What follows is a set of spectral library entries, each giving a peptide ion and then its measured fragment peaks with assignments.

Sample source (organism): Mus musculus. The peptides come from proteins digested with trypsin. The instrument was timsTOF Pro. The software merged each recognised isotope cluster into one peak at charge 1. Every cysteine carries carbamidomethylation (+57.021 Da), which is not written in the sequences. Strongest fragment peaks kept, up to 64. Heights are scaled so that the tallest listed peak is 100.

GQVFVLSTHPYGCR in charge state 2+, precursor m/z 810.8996
285.154 | 2 b3
347.213 | 1
404.231 | 2 a4
432.221 | 5 b4
458.276 | 1
489.220 | 1 y8^2
503.298 | 2 a5
531.292 | 2 b5
595.293 | 3 y10^2
616.031 | 2
645.378 | 2
652.285 | 18 y5
731.409 | 3 b7
789.347 | 6 y6
862.473 | 1
866.501 | 1
890.395 | 6 y7
917.458 | 1
942.525 | 2
951.507 | 1 b9-H2O
959.409 | 1 y8-H2O
969.503 | 2 b9
977.423 | 11 y8
1090.510 | 13 y9
1189.579 | 1 y10
1286.740 | 4
1313.087 | 1
1336.650 | 9 y11
1436.718 | 5
1584.752 | 4
1602.779 | 1
1618.876 | 5
1620.791 | 100 parent
1624.747 | 5
Probability: 99%

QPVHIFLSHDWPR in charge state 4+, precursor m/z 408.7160
195.087 | 4
208.109 | 5 b2-H2O
209.126 | 5
225.097 | 12 internal-SH
233.166 | 6
253.093 | 5 internal-HD
262.153 | 5
267.110 | 4
272.170 | 14 y2
279.174 | 4
283.676 | 3
307.175 | 4 b3-H2O
320.173 | 4
334.184 | 6 internal-PVH
340.123 | 8 internal-SHD
347.165 | 4
350.217 | 5 internal-VHI
398.217 | 5 internal-HIF
416.233 | 7
417.222 | 13
421.763 | 5
426.219 | 6
441.223 | 10 y3-NH3
444.233 | 36 b4-H2O
445.218 | 24 b4-NH3
458.250 | 100 y3
497.282 | 5 internal-VHIF
507.273 | 5
507.799 | 4
511.313 | 4
529.322 | 6
530.307 | 8
558.309 | 18 b5-NH3
573.276 | 73 y4
585.802 | 8 y9^2
598.328 | 5
600.277 | 12
604.371 | 4
613.304 | 6
614.371 | 4
639.330 | 3
640.291 | 7
645.345 | 4
704.388 | 5 b6-H2O
705.374 | 5 b6-NH3
710.336 | 40 y5
714.422 | 7
718.346 | 4
745.426 | 3
762.338 | 4
779.352 | 5 y6-H2O
780.341 | 11 y6-NH3
797.366 | 42 y6
818.454 | 4 b7-NH3
850.418 | 3
851.413 | 3
910.447 | 28 y7
924.570 | 13
942.594 | 17
1012.623 | 27
1057.516 | 13 y8
1109.671 | 20
1112.629 | 13
1307.678 | 6
Probability: 99%

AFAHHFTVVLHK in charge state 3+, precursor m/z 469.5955
251.150 | 9 internal-LH
257.140 | 9 internal-HF-CO
266.158 | 9 y2-H2O
284.170 | 27 y2
285.134 | 11 internal-HF
328.150 | 11
346.160 | 18 internal-AHH
356.172 | 27 b6^2
397.254 | 40 y3
399.211 | 8 a4
407.200 | 7
422.194 | 8 internal-HHF
427.210 | 7 b4
465.236 | 8
467.239 | 7
478.312 | 7 y4-H2O
493.228 | 28 internal-FAHH
496.323 | 39 y4
536.271 | 31 a5
549.243 | 8
551.310 | 8
564.266 | 32 b5
576.266 | 14
584.319 | 11
594.279 | 18
595.391 | 37 y5
604.297 | 9
612.300 | 8
622.308 | 12
640.299 | 6
665.349 | 8
669.409 | 6
675.335 | 9
683.339 | 14
693.347 | 15
696.438 | 45 y6
697.402 | 30
741.345 | 11
792.413 | 13
794.373 | 11 b7-H2O
794.383 | 14
812.380 | 14 b7
834.460 | 29
843.507 | 56 y7
906.500 | 9
939.485 | 11
962.559 | 11 y8-H2O
969.493 | 17
971.509 | 10
980.565 | 93 y8
1010.517 | 9 b9
1043.559 | 6
1056.569 | 22
1099.615 | 15 y9-H2O
1117.624 | 65 y9
1154.632 | 27
1169.639 | 19
1188.660 | 100 y10
1226.671 | 31
1278.681 | 10
1307.687 | 8
1317.722 | 6 y11-H2O
1335.730 | 92 y11
2521.232 | 7
Probability: 99%

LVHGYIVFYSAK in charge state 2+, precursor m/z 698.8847
237.136 | 1 internal-VH
305.179 | 5 y3
330.155 | 1
350.218 | 8 b3
358.150 | 5 internal-HGY
385.151 | 2
395.187 | 1
407.240 | 2 b4
408.214 | 1
443.239 | 1
468.243 | 8 y4
471.235 | 3 internal-HGYI
476.245 | 2
509.783 | 1
542.306 | 4 a5
552.324 | 1
570.305 | 10 b5
580.313 | 2
596.297 | 1
598.305 | 2
601.316 | 1
615.313 | 9 y5
624.824 | 3
633.335 | 1 y11-H2O^2
643.843 | 3
653.215 | 1
655.390 | 2 a6
683.385 | 8 b6
714.378 | 4 y6
716.389 | 1
717.374 | 2
718.375 | 3
739.418 | 2
739.599 | 1
782.453 | 4 b7
796.420 | 1
827.466 | 5 y7
880.430 | 5
929.521 | 4 b8
945.528 | 1
990.528 | 2 y8
991.530 | 4
1047.548 | 23 y9
1165.592 | 2
1184.607 | 100 y10
1283.678 | 10 y11
1288.675 | 1
1293.663 | 2
1361.721 | 4
1377.740 | 5
1381.777 | 3
1395.678 | 2
1396.759 | 60 parent
Probability: 99%

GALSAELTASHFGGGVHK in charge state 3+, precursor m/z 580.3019
313.130 | 8
326.171 | 9
379.191 | 6
385.144 | 9
412.198 | 5
418.240 | 13
484.242 | 7
491.280 | 7
497.280 | 5 y5
508.227 | 5
519.287 | 38
528.214 | 6
554.305 | 9 y6
632.795 | 6
633.374 | 9
634.321 | 12
710.344 | 7
747.407 | 21
749.280 | 5
760.431 | 24
782.449 | 7
784.459 | 9
818.442 | 18
827.389 | 6
828.400 | 8
834.445 | 10
838.432 | 14 y8
847.461 | 56
919.488 | 12
925.461 | 31 y9
961.503 | 39
996.506 | 15 y10
998.503 | 5
999.480 | 12
1016.510 | 72
1080.558 | 6
1097.547 | 32 y11
1125.558 | 15
1126.486 | 5
1139.504 | 7
1142.552 | 13
1161.643 | 9
1209.636 | 26
1282.619 | 5
1322.662 | 14 y13-NH3
1339.671 | 31 y13
1351.642 | 6
1363.602 | 7
1369.658 | 10
1392.711 | 13 y14-H2O
1405.811 | 13
1410.714 | 39 y14
1434.646 | 9
1479.735 | 14 y15-H2O
1497.742 | 100 y15
1520.697 | 6
1531.657 | 5
1548.686 | 21
1592.816 | 11 y16-H2O
1610.828 | 17 y16
1742.883 | 8
1831.939 | 8
1894.090 | 19
2095.085 | 7
Probability: 99%